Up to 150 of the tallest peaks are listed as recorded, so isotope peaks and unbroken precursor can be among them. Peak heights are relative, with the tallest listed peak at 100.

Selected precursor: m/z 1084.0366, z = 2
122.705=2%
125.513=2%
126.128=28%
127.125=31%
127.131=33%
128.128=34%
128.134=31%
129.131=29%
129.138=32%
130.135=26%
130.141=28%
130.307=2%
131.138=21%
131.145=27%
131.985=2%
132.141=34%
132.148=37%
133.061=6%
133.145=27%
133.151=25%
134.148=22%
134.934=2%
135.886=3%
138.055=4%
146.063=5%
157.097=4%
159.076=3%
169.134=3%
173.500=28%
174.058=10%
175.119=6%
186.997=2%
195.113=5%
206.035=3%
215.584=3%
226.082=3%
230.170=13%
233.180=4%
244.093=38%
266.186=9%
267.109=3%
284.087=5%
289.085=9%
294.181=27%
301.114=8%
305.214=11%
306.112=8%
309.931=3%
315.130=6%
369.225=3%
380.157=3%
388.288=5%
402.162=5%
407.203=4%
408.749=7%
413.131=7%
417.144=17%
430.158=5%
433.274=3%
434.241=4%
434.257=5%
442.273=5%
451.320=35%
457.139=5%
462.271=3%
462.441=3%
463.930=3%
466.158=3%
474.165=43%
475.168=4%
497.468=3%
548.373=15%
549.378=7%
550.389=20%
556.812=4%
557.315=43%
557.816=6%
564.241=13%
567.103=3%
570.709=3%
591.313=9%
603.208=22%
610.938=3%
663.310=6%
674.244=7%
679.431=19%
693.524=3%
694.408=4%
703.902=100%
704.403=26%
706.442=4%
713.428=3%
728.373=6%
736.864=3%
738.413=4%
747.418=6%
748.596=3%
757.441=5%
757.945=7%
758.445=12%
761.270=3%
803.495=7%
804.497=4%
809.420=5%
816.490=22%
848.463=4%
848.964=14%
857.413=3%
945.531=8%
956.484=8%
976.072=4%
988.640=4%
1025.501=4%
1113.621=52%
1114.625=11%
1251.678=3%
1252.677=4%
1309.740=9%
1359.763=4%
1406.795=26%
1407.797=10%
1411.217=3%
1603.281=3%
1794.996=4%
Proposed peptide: [Acetyl]-MDQGEASPPVPAEHEVK[TMTpro]
Confidence: 99%
Molecular formula: C87[13C]7H148N22[15N]2O32S
Theoretical neutral mass: 2166.0588 Da
Error: -0.1 ppm
Bonds covered: 14 of 16
Protein match: Rho guanine nucleotide exchange factor 10 (Arhgef10, A6IWD5)
Observed mass: 2166.059 Da
Explained peaks: reporter (126.128), reporter (127.125), reporter (127.131), reporter (128.128), reporter (128.134), reporter (129.131), reporter (129.138), reporter (130.135), reporter (130.141), reporter (131.138), reporter (131.145), reporter (132.141), reporter (132.148), reporter (133.145), reporter (133.151), reporter (134.148), a1 (146.063), int(AS) (159.076), b1 (174.058), int(PP) (195.113), int(DQ) (244.093), int(EH) (267.109), b2 (289.085), int(PPV) (294.181), int(DQG) (301.114), intact tag (305.214), int(QGE) (315.130), b3 (417.144), int(DQGE) (430.158), y1 (451.320), b4-NH3 (457.139), int(PPVPA) (462.271), b4 (474.165), b4 13C (475.168), y2 (550.389), int(PAEHE) (564.241), int(PPVPAE) (591.313), b5 (603.208), int(PAEHEV) (663.310), b6 (674.244), y3 (679.431), y10++ (703.902), y10++ 13C (704.403), y11-H2O++ (738.413), y11++ (747.418), b7 (761.270), y4 (816.490), y5 (945.531), y7 (1113.621), y7 13C (1114.625), y9 (1309.740), y10 (1406.795), y10 13C (1407.797)

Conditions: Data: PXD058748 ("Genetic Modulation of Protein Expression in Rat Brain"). The sample material stems from Rattus norvegicus. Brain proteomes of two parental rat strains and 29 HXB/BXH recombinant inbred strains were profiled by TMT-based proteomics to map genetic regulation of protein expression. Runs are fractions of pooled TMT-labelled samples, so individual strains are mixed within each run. The sample: material: whole brain. Peptides were produced with trypsin as the protease. Fragmentation by HCD; spectra measured on Orbitrap Fusion.